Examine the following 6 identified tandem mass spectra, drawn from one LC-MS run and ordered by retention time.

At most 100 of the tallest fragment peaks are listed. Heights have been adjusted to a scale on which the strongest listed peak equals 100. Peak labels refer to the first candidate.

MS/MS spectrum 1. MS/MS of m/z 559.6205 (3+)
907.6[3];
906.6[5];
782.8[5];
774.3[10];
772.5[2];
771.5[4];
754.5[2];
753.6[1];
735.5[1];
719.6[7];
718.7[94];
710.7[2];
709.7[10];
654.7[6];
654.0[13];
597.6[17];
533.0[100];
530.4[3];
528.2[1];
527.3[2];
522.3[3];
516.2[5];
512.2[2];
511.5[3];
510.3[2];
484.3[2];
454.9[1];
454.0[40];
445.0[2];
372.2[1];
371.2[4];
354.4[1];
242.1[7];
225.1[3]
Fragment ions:
y8: 906.6
y8²⁺: 454.0
y9²⁺ +D: 511.5
y11²⁺ +AT: 597.6
y12²⁺ +I: 654.0
y13²⁺ +E: 718.7
y14²⁺ +Q: 782.8
b2 +IQ: 242.1
b3 +E: 371.2
b4 +I: 484.3
b7 +ATD: 771.5
y14-NH3²⁺: 774.3
b2-NH3: 225.1
y13-H2O²⁺ or y13-NH3²⁺: 709.7
b3 isotope: 372.2
b7 isotope: 772.5
y8 isotope: 907.6
Match: IQEIATDPGAEKNYK (strong)

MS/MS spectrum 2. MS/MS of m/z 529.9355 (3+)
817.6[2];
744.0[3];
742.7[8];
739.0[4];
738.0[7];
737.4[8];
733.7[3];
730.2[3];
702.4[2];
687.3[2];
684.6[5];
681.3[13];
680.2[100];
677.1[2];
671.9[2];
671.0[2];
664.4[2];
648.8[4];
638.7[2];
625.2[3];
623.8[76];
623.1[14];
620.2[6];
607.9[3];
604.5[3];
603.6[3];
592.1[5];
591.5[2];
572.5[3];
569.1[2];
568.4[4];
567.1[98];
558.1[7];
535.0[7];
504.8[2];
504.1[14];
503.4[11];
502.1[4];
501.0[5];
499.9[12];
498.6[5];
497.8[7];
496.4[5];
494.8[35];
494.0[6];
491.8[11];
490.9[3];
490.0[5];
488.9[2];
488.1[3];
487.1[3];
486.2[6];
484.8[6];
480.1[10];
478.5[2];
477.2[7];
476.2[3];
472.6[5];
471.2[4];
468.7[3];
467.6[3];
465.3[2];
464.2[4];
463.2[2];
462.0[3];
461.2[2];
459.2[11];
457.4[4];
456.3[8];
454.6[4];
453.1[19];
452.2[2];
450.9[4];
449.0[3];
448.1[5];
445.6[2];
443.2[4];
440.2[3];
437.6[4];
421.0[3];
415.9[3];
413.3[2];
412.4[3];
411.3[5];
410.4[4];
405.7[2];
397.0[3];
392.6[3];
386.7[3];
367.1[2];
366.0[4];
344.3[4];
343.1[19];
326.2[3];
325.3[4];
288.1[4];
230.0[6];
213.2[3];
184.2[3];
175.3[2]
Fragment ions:
y9²⁺: 567.1
y10²⁺ +I: 623.8
y11²⁺ +L: 680.2
y12³⁺ +D: 491.8
b2 +ND: 230.0
b3 +L: 343.1
b4 +I: 456.3
y7²⁺ or b8²⁺: 453.1
Match: NDLILDGYKM[Oxidation]HPR (strong)

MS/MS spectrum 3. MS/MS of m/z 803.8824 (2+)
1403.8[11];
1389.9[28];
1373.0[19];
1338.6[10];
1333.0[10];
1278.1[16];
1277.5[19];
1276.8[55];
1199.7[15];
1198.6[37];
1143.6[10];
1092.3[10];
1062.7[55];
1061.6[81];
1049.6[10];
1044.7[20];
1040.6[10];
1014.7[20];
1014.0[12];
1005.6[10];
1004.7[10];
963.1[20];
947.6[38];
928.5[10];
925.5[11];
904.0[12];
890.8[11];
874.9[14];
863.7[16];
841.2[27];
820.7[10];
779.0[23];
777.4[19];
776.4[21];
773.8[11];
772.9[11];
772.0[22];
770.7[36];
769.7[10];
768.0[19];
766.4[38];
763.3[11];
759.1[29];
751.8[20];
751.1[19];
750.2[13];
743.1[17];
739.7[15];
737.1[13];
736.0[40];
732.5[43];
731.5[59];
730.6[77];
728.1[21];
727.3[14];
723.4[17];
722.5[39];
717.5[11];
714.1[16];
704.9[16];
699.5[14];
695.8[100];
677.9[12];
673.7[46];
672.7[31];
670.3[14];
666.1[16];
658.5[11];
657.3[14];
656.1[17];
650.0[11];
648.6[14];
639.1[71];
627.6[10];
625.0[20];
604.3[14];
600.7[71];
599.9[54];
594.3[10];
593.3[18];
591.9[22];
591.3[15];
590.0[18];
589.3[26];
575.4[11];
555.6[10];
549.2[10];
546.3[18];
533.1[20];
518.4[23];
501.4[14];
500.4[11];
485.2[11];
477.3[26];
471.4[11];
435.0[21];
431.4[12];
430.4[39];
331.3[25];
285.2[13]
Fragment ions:
y3 +LAK: 331.3
y4 +V: 430.4
y5 +Y: 593.3
y6 +H: 730.6
y7 +C[Carbamidomethyl]: 890.8
y8 +N: 1004.7
y9 +G: 1061.6
y10 +H: 1198.6
y10²⁺: 599.9
y11²⁺ +F: 673.7
b4: 546.3
b6 +GN: 717.5
b10: 1276.8
b10²⁺: 639.1
b11 +L: 1389.9
b11²⁺: 695.8
b6-H2O: 699.5
a4: 518.4
y5-H2O or a5: 575.4
y4 isotope: 431.4
y9 isotope: 1062.7
y10 isotope: 1199.7
Match: FNFHGNC[Carbamidomethyl]HYVLAK (very strong)

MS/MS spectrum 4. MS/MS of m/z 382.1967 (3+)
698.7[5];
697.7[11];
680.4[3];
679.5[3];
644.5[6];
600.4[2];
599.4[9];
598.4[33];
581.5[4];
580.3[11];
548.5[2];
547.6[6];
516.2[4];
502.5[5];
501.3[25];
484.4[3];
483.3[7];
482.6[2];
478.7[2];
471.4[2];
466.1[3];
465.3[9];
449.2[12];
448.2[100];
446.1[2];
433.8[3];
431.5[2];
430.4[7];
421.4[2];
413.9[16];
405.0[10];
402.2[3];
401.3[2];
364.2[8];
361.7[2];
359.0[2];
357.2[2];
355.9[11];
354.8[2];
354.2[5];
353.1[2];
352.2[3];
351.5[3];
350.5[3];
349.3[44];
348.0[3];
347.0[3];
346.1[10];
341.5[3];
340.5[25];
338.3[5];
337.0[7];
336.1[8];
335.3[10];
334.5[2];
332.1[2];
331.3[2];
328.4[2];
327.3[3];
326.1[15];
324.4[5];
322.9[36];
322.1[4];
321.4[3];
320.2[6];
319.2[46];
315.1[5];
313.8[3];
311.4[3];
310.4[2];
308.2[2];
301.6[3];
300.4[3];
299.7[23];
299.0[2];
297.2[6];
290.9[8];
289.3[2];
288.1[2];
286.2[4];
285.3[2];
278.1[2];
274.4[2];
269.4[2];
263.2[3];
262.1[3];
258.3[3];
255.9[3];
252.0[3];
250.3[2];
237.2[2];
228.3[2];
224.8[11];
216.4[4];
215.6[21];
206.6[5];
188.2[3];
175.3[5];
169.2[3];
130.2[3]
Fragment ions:
y2 +SR: 262.1
y3 +G: 319.2
y4 +E: 448.2
y4²⁺: 224.8
y6²⁺ +PV: 322.9
y8²⁺ +WV: 465.3
b3 +NTW: 402.2
b4 +V: 501.3
b5 +P: 598.4
b5²⁺: 299.7
b6²⁺ +V: 349.3
b7²⁺ +E: 413.9
b5-H2O: 580.3
b5-H2O²⁺: 290.9
b6-H2O²⁺: 340.5
b7-H2O²⁺: 405.0
y4 isotope: 449.2
b4 isotope: 502.5
b5-H2O isotope: 581.5
b5 isotope: 599.4
Match: NTWVPVEGSR (very strong)
Protein: Zona pellucida sperm-binding protein 3 (ZP3, P79762)

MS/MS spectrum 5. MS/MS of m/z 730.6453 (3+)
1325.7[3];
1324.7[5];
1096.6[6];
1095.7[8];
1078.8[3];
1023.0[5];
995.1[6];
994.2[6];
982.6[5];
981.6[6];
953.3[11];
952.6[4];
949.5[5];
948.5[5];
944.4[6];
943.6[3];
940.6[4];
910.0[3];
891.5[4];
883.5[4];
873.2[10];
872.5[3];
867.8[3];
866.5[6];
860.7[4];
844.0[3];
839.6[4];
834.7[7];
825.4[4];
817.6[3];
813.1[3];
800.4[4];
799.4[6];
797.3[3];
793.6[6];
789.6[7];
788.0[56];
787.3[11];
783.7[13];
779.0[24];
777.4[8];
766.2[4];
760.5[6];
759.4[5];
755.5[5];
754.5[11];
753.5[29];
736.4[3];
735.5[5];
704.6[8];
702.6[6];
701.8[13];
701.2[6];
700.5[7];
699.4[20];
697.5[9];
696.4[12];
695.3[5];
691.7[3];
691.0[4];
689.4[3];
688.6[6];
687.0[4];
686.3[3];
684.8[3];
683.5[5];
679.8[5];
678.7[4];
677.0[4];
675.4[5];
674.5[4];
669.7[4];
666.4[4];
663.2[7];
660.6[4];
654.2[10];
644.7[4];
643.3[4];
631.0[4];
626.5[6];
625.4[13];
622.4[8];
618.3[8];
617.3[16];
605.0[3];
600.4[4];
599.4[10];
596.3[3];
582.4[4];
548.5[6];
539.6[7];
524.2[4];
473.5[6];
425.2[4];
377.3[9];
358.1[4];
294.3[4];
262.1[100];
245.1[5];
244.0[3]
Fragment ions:
y2 +FK: 294.3
y4 +DD: 524.2
y5 +T: 625.4
y6 +Q: 753.5
y6²⁺: 377.3
y7 +I: 866.5
y8 +D: 981.6
y13²⁺: 787.3
y15²⁺ +GL: 872.5
b6: 617.3
b7 +C[Carbamidomethyl]: 777.4
b9 +GN: 948.5
b12 +FND: 1324.7
b14²⁺ +IQ: 783.7
b6-H2O: 599.4
b12-H2O²⁺: 654.2
b6 isotope: 618.3
y5 isotope: 626.5
y6 isotope: 754.5
y8 isotope: 982.6
b12 isotope: 1325.7
Match: GQTC[Carbamidomethyl]GLC[Carbamidomethyl]GNFNDIQTDDFK (very strong)
Protein: VWFD domain-containing protein (MUC5ACL, A0A8V0ZTK4)

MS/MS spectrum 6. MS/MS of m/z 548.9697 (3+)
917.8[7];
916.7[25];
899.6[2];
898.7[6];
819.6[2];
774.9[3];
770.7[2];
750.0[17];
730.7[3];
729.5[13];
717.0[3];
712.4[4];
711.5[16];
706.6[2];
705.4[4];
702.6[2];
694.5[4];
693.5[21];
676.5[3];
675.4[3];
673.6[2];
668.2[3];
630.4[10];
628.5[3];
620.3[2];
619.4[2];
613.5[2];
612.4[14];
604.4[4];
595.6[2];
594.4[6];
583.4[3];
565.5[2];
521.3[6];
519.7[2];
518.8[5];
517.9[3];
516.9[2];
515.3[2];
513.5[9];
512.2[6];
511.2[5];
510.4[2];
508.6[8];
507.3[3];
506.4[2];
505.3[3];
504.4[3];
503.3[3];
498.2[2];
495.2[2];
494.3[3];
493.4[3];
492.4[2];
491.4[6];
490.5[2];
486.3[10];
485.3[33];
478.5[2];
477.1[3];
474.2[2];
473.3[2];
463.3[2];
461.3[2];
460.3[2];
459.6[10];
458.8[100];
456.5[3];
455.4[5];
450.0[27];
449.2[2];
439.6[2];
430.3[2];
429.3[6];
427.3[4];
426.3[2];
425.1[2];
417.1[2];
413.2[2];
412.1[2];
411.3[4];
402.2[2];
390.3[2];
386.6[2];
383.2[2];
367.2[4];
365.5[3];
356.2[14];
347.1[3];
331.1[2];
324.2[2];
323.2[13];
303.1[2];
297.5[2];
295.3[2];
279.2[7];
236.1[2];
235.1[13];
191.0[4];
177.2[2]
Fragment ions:
y3 +GWK: 390.3
y4 +T: 491.4
y5 +I: 604.4
y6 +T: 705.4
y7 +N: 819.6
y8 +P: 916.7
y8²⁺: 458.8
b6: 630.4
b7 +V: 729.5
y8-H2O²⁺: 450.0
b6-H2O: 612.4
b7-H2O: 711.5
b7-H2O²⁺: 356.2
b14²⁺ or y14-H2O²⁺: 750.0
y4 isotope: 492.4
b6-H2O isotope: 613.5
y6 isotope: 706.6
b7-H2O isotope: 712.4
y8 isotope: 917.8
Match: QTVTVTVPNTITGWK (very strong)
Protein: Alpha-2-macroglobulin like 1 (A2ML1, A0A8V0ZQ48)

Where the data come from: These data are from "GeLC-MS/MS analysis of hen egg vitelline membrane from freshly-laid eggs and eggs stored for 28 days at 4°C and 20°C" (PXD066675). Species of origin: Gallus gallus. Protease for the digest: trypsin. Measured on LTQ Orbitrap Velos. MS2 resolution: low (0.5 m/z tolerance).